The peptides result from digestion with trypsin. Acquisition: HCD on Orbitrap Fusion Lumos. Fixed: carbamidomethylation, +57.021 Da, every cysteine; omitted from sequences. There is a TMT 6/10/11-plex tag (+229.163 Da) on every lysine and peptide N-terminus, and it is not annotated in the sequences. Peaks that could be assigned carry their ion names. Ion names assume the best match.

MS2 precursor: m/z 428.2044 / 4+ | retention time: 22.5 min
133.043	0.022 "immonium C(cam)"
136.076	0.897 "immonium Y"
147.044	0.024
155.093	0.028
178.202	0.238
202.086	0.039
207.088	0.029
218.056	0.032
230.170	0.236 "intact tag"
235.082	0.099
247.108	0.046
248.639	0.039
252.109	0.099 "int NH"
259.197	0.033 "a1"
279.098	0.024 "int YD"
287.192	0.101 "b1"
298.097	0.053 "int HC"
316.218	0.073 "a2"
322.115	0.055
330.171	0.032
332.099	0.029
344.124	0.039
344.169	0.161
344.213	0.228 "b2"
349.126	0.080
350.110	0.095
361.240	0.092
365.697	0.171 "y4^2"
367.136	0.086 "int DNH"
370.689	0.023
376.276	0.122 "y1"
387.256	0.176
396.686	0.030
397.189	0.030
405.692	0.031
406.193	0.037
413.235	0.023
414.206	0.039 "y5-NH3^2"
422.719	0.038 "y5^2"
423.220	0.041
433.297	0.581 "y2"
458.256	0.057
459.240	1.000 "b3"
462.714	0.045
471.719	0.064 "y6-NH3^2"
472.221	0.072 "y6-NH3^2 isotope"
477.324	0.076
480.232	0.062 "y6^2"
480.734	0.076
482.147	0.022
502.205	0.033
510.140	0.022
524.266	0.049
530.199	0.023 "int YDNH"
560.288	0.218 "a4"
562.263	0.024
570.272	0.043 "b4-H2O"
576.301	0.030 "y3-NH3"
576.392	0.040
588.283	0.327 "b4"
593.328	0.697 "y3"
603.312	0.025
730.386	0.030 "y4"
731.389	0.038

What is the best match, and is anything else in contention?
GGDEYDNHCGK (confidence 0.99)

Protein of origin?
Cation-dependent mannose-6-phosphate receptor (M6pr, P24668), residues 125 to 135.

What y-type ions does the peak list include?
y1, y2, y3, y4, y5 and y6.